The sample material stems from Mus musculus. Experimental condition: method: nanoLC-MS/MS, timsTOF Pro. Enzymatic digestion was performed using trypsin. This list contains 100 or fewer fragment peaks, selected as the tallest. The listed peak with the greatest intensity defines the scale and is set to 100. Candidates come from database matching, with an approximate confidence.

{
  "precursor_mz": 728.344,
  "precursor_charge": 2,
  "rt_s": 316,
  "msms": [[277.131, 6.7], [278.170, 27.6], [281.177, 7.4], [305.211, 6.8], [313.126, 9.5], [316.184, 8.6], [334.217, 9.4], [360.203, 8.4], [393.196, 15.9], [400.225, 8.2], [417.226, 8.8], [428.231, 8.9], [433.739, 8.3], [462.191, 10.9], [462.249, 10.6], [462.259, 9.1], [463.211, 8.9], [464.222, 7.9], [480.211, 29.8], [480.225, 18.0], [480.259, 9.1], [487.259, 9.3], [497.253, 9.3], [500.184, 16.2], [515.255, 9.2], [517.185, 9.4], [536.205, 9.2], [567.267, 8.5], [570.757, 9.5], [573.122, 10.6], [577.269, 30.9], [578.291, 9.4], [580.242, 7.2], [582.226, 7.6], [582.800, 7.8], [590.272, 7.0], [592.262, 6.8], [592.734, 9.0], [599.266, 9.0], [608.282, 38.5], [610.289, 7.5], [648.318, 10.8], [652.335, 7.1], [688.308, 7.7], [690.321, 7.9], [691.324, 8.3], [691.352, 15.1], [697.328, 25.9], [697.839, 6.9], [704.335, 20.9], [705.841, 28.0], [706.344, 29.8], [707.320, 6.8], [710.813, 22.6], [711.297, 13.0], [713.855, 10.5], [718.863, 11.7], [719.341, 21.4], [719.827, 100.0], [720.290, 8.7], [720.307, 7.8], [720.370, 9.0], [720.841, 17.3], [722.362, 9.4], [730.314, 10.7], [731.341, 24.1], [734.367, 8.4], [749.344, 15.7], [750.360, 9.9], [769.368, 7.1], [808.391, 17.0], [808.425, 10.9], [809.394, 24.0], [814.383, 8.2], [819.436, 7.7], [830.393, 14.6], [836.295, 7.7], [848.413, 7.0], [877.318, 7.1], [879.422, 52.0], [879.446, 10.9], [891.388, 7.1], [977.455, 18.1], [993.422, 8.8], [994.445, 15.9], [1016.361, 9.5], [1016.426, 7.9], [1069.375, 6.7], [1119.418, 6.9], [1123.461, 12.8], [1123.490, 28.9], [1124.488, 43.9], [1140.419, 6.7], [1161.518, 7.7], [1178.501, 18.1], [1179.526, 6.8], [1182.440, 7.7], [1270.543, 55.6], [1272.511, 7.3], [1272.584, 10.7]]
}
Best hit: [Carbamidomethyl]-KFEDATVQSDMK
Posterior probability: 65%
Other contenders: K[Carbamidomethyl]FEDATVQSDMK (20%)
The peaks do not settle the modification site.
Fragment matches, assuming the first:
480.211 → y4
480.225 → b8-17^2+
719.341 → precursor-18^2+
719.827 → precursor-17^2+
731.341 → b6-18
749.344 → b6
808.391 → y7
830.393 → b7-18
848.413 → b7
879.422 → y8
994.445 → y9
1123.490 → y10
1270.543 → y11